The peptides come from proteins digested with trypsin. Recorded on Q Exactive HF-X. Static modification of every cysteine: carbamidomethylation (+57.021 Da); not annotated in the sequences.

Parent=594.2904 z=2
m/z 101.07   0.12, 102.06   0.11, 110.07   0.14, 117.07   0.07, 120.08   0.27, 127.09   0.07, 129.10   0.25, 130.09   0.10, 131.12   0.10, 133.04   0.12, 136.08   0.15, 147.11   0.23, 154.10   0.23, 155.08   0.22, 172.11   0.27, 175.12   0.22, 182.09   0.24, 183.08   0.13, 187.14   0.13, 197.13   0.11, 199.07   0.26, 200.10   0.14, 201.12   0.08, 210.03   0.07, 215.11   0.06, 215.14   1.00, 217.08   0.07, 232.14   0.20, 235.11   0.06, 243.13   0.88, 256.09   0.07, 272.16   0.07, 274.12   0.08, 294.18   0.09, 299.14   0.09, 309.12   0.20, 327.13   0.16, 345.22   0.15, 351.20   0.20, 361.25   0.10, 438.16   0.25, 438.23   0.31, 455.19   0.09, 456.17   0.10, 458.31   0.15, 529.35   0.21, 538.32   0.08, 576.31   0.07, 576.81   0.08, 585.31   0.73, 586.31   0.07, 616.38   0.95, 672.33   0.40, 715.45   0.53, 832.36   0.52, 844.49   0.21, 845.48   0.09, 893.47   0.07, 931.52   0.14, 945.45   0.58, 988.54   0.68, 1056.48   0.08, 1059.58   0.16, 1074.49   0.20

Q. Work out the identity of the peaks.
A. y1 +K (147.11); y2 +F (294.18); y3 +G (351.20); y4 +S (438.23); y6 +SF (672.33); y7 +C (832.36); y8 +L (945.45); y9 +E (1074.49); b2 +IE (243.13); y1-H2O (129.10); y1-NH3 (130.09); y9-H2O (1056.48); a2 (215.14); E immonium (102.06); F immonium (120.08); C(cam) immonium (133.04)

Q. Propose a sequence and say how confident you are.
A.
1) IELCSFSGFK | 0.99

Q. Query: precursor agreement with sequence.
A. Calc. m/z 594.2919, error -2.5 ppm.

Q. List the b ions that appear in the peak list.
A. b2.

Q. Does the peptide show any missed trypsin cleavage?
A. Missed sites: 0.